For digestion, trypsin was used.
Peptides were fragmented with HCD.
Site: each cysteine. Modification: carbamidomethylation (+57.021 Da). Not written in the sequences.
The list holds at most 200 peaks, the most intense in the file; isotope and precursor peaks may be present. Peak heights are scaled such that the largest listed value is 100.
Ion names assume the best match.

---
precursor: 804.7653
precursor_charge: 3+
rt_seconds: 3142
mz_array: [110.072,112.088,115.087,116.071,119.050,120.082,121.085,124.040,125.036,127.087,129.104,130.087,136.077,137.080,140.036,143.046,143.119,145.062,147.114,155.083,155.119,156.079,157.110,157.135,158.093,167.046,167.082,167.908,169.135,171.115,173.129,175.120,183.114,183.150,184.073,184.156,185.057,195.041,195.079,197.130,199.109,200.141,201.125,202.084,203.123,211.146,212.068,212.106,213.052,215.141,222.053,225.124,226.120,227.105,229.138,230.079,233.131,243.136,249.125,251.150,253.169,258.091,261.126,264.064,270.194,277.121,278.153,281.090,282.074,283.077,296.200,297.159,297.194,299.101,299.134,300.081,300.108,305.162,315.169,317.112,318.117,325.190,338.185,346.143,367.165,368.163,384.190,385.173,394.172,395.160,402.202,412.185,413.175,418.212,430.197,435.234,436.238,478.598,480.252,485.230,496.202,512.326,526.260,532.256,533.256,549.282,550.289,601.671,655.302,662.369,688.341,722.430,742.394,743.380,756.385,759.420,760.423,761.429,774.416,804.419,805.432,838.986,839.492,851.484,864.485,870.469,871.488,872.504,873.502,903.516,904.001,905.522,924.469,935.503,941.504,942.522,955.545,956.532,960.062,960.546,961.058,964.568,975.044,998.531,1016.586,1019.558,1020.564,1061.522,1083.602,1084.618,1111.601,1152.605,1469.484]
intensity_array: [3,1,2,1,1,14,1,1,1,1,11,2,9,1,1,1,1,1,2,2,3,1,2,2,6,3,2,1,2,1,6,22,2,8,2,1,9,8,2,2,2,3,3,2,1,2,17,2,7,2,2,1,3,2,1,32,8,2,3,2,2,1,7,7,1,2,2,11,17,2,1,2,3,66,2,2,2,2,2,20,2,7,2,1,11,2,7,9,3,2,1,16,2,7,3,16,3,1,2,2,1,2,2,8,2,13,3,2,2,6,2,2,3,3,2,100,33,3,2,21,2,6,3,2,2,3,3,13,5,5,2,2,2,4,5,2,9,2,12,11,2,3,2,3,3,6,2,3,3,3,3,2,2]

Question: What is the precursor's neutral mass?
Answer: From (m/z − 1.00728) × 3 we get 2411.274 Da.

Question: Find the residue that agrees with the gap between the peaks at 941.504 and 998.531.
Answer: Difference 57.027, in line with glycine (G) (residue mass 57.021).

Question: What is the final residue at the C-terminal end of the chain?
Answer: Arginine, symbol R.

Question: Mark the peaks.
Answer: 759.420 y6; 299.101 b3-18; 760.423 y6 isotope; 230.079 b2; 175.120 y1; 317.112 b3; 212.068 b2-18; 435.234 y3; 412.185 b4-18; 872.504 y7; 549.282 y4; 955.545 y8-64; 136.077 imm Y; 183.150 internal-LP-28; 532.256 y4-17; 233.131 internal-PY-28; 261.126 internal-PY; 418.212 y3-17; 325.190 internal-PIN; 213.052 b2-17; 662.369 y5; 1019.558 y8; 173.129 internal-SI-28; 158.093 y1-17; 873.502 y7 isotope; 903.516 y16-64^2+; 941.504 b8; 935.503 y16^2+; 430.197 b4; 436.238 y3 isotope; 201.125 internal-SI; 1083.602 y19-17^2+; 550.289 y4 isotope; 742.394 y6-17; 761.429 y6 2nd isotope; 998.531 b9; 157.110 y1-18; 202.084 a2; 211.146 internal-LP; 183.114 internal-SI-18; 243.136 internal-LE; 212.106 internal-NP; 655.302 b6-17; 413.175 b4-17; 155.083 internal-GP; 526.260 b5-17; 924.469 b8-17; 1152.605 b11; 315.169 internal-NSI; 533.256 y4-17 isotope; 297.159 internal-NSI-18; 318.117 b3 isotope; 512.326 internal-LEIR; 300.081 b3-17; 1020.564 y8 isotope; 215.141 internal-LE-28; 338.185 y2; 225.124 internal-LE-18; 270.194 internal-IR; 112.088 imm R-17; 402.202 a4; 127.087 internal-GP-28; 171.115 internal-GL; 143.119 internal-GL-28; 137.080 imm Y isotope

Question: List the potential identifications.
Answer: DNSILEIRGPGLQM[Oxidation]LPINPYR (firm)

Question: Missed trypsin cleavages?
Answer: Missed cleavages: 1; C-terminal to R8.